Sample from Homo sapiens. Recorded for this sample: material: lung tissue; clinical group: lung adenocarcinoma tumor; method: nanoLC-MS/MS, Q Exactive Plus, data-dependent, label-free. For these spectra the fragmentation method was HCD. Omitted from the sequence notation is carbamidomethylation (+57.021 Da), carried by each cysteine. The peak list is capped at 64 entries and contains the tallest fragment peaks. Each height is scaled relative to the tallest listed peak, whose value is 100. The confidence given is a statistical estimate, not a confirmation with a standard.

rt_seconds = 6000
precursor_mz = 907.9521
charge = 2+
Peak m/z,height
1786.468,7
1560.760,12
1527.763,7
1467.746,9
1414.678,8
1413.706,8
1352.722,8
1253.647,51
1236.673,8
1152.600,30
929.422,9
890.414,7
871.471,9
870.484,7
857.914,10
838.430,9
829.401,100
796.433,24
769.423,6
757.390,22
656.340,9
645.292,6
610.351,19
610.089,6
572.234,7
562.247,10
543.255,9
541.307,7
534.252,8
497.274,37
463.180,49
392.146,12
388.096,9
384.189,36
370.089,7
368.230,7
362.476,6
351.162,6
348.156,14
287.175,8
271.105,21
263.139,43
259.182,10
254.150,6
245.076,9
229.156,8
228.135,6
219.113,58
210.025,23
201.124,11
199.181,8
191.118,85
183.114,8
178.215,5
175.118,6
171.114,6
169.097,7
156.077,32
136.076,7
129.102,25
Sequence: AFEN(deam)VTDLQWLILDH
Assignment confidence: 99%
Theoretical neutral mass: 1813.8887 Da
Error: +0.5 ppm
Share of listed intensity explained: 57%
Bond coverage: 11 of 14
Neutral mass: 1813.890 Da
Annotated peaks: y1 (156.08) | int(VT-H2O) (183.11) | a2 (191.12) | int(VT) (201.12) | b2 (219.11) | int(EN(deam)) (245.08) | y2 (271.11) | b3 (348.16) | y3 (384.19) | int(FEN(deam)) (392.15) | b4 (463.18) | y4 (497.27) | a5 (534.25) | int(DLQW) (543.26) | b5 (562.25) | y5 (610.35) | b6-H2O (645.29) | y6 (796.43) | y9 (1152.60) | y10 (1253.65) | y11 (1352.72) | b12-H2O (1413.71) | b12-NH3 (1414.68) | y12 (1467.75) | b13-NH3 (1527.76)